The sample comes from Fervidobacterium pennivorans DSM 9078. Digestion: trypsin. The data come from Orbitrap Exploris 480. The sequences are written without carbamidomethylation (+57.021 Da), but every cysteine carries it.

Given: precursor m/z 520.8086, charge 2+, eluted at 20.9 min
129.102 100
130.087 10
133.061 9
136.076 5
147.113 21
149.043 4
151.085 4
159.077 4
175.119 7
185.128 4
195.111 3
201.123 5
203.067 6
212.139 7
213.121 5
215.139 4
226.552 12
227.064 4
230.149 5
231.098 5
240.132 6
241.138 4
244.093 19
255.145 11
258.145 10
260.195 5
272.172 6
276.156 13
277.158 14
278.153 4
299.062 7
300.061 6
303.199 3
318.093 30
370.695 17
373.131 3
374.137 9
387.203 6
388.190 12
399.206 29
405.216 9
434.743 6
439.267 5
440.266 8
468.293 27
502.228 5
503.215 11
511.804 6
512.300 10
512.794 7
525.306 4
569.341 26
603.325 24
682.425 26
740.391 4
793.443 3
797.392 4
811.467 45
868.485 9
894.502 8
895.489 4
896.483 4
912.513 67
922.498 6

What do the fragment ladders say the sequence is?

The neutral mass is 1039.603 Da for the 2+ precursor at m/z 520.8086.

y series read C-terminus first; origin at water plus a proton (19.018):
y1 175.119: +156.101 = R
y2 272.172: +97.053 = P
y4 468.293: +196.121 = perhaps P + V (order unknown)
y5 569.341: +101.048 = T
y6 682.425: +113.084 = L/I
y7 811.467: +129.042 = E
y8 912.513: +101.046 = T
The whole peptide (MH+) lies 128.10 above the last y ion, matching K

Result: KTELT(196.121 Da)PR, incomplete where a mass is shown. Leu and Ile weigh the same, so both are written L.

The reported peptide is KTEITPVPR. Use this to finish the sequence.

The gap of 196.121 is PV, calculated 196.121.
Whole peptide: calculated 1039.603 Da, measured 1039.603.

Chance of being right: 99%
Fragment ions: y1 175.119; b2-18 212.139; b2-17 213.121; b2 230.149; y2-17 255.145; y2 272.172; y4 468.293; p-18^2 511.804; p-17^2 512.300; y5 569.341; y6 682.425; y7 811.467; y8-18 894.502; y8-17 895.489; y8 912.513